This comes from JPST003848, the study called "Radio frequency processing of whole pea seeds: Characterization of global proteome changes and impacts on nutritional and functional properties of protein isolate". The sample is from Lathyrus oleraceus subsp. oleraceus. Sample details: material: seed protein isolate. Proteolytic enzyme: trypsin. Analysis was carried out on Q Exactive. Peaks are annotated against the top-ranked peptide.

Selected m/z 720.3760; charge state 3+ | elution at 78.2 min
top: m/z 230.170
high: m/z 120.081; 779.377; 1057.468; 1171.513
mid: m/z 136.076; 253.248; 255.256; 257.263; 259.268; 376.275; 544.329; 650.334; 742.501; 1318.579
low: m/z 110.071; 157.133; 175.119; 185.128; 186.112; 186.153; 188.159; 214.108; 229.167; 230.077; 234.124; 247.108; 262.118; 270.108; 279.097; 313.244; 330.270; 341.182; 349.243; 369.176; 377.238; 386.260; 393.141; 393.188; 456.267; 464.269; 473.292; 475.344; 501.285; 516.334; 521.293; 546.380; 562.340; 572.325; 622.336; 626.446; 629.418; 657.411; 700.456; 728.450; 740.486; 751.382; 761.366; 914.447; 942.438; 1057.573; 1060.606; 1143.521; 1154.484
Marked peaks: 376.275 (y1 +K[+229.1629]) | 473.292 (y2 +D[-18.0106]) | 544.329 (y3 +A) | 657.411 (y4 +L) | 728.450 (y5 +A) | 377.238 (b1 +[+229.1629]-F) | 464.269 (b2 +S) | 521.293 (b3 +G) | 650.334 (b4 +E) | 779.377 (b5 +E) | 942.438 (b6 +Y) | 1057.468 (b7 +D) | 1171.513 (b8 +N) | 1318.579 (b9 +F) | 456.267 (y2-17) | 761.366 (b5-18) | 1154.484 (b8-17) | 349.243 (a1) | 622.336 (a4) | 751.382 (a5) | 914.447 (a6) | 1143.521 (a8) | 157.133 (int(LA-28)) | 185.128 (int(LA)) | 230.077 (int(DN)) | 234.124 (int(NF-28)) | 262.118 (int(NF)) | 279.097 (int(YD)) | 393.141 (int(YDN)) | 120.081 (immonium F) | 136.076 (immonium Y) | 230.170 (intact tag)
Top hit: [+229.1629]-FSGEEYDNFLALAD[-18.0106]K[+229.1629]
Chance of being right: 0.90
Elemental formula: C94[13C]8H149N19[15N]2O30 | Theoretical neutral mass: 2158.0988 Da | Precursor error: +3.4 ppm | Matched intensity: 69% | Cleavages seen: 14 of 14 | Species: Pisum sativum | Measured neutral mass: 2158.106 Da